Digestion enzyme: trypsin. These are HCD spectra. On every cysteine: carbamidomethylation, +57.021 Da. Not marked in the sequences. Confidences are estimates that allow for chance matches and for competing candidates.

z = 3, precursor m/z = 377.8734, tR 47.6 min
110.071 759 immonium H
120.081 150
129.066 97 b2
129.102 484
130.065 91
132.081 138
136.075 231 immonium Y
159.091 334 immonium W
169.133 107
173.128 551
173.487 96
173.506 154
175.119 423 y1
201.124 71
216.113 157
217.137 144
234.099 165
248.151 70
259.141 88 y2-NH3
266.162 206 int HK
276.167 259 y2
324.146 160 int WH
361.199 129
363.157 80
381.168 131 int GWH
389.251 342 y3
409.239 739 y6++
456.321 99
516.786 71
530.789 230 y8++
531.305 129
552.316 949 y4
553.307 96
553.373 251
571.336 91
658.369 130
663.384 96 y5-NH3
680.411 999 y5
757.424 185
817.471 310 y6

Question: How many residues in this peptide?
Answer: Length: 9 residues.

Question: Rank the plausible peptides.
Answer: AGWHKYLTR (confidence 99%)